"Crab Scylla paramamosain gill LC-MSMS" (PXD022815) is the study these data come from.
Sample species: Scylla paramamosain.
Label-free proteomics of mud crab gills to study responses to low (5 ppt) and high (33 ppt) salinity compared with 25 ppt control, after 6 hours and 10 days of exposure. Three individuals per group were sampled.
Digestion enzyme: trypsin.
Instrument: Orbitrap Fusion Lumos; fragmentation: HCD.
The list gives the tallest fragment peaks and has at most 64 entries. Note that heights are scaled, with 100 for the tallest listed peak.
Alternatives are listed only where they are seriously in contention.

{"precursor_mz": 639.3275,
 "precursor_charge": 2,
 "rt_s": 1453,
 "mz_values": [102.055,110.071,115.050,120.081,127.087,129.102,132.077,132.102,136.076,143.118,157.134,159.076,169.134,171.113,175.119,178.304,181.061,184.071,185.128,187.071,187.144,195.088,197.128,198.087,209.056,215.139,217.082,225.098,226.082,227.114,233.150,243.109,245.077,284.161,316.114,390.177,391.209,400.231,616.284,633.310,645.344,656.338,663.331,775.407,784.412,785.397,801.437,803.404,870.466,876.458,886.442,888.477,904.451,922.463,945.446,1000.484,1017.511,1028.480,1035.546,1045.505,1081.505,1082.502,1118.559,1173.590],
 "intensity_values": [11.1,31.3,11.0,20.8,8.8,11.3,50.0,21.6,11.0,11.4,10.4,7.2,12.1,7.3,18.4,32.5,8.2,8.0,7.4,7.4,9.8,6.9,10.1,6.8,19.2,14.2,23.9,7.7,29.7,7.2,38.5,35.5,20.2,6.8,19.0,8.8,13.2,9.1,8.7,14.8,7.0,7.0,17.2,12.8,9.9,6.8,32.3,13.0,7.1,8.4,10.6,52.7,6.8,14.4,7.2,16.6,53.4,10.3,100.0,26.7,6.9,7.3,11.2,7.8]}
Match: NQFSRPVSETL
Probability correct: 0.99
Mods: none; Calculated mass: 1276.6412 Da; Matched intensity: 51%; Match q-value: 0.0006; Source protein: Collagen IV NC1 domain-containing protein (O3P69_006573, A0AAW0U358); Position in protein: 2175-2185; Cleavage: one end was not made by the enzyme
Assigned peaks:
imm. E	102.06
imm. F	120.08
y1	132.10
int(PV-CO)	169.13
int(PV)	197.13
y2-H2O	215.14
int(SE)	217.08
b2-H2O	225.10
b2-NH3	226.08
y2	233.15
b2	243.11
int(PVS)	284.16
b3	390.18
int(FSR)	391.21
b5-NH3	616.28
b5	633.31
y6	645.34
y7-NH3	784.41
y8-H2O	870.47
y8	888.48
a9	1017.51
b9-NH3	1028.48
y9	1035.55
b9	1045.51